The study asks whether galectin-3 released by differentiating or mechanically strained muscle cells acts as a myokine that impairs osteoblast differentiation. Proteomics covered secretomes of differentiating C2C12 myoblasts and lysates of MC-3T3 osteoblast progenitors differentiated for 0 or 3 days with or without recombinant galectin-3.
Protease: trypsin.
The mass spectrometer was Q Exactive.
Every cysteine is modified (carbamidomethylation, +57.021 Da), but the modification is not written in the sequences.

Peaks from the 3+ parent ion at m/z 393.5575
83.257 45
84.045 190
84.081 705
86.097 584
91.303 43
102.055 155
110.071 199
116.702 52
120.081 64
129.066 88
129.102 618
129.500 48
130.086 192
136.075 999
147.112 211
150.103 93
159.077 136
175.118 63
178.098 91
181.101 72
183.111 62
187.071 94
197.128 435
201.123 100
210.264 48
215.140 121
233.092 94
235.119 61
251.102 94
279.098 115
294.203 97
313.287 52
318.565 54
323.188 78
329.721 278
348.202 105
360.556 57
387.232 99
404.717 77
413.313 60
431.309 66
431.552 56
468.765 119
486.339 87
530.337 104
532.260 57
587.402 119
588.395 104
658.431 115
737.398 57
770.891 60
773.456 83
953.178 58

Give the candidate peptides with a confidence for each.
ELYDAGVKRK
Posterior probability: 99%
Other contenders: none in contention

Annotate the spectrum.
84.05 = immonium E-H2O, 84.08 = immonium K-NH3, 86.10 = immonium L/I, 102.06 = a1, 129.07 = internal AG, 129.10 = y1-H2O, 130.09 = y1-NH3, 136.08 = immonium Y, 147.11 = y1, 159.08 = internal DA-CO, 187.07 = internal DA, 215.14 = a2, 251.10 = internal YD-CO, 279.10 = internal YD, 294.20 = y5(2+), 329.72 = y6(2+), 387.23 = y7(2+), 431.31 = y3, 468.77 = y8(2+), 587.40 = y5, 658.43 = y6, 773.46 = y7

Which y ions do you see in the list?
y1, y3, y5, y6, y7 and y8.